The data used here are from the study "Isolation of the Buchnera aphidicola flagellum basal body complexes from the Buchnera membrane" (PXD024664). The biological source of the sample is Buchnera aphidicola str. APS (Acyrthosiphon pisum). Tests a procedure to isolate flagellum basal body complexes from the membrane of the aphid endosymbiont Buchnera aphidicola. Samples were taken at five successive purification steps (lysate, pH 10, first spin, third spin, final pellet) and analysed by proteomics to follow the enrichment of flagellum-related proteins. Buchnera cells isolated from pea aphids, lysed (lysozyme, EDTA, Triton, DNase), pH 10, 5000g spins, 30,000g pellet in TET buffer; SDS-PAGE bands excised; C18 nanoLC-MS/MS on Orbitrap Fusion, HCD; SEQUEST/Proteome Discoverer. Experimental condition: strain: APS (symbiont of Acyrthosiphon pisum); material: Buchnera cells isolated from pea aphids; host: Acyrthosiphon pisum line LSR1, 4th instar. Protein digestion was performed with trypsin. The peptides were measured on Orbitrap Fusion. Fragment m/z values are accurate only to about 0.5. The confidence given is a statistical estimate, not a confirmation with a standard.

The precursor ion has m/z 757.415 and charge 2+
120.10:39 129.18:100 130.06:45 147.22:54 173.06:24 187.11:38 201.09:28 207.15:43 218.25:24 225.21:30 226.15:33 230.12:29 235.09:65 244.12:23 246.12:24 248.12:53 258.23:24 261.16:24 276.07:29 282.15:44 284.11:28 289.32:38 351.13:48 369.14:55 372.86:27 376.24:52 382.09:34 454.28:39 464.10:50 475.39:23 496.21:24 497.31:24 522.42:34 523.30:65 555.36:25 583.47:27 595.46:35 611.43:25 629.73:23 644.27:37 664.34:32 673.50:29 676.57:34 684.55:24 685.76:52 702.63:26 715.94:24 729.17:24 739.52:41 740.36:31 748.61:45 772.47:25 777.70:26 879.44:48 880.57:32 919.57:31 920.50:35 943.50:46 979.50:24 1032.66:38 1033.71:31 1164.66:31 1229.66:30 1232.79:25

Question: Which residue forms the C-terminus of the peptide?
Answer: The residue is lysine (K).

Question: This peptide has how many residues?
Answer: Number of residues: 14.

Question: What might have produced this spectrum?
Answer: GSHSILSIEDKVTK (99%)

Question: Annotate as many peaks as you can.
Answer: y1-H2O at 129.18; y1 at 147.22; y2-H2O at 230.12; y2 at 248.12; b3 at 282.15; b4-H2O at 351.13; b4 at 369.14; y4 at 475.39; b6 at 595.46; b7-H2O at 664.34; b13^2 at 684.55; y12^2 at 685.76; y13^2 at 729.17; p-H2O^2 at 748.61; y8 at 919.57; y9 at 1032.66; y9 iso1 at 1033.71; y11 at 1232.79

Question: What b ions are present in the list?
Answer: b3, b4, b6 and b13.

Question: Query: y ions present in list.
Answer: y1, y2, y4, y8, y9, y11, y12 and y13.

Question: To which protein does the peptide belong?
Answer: Aspartate-semialdehyde dehydrogenase (asd, P57523), residues 195 to 208.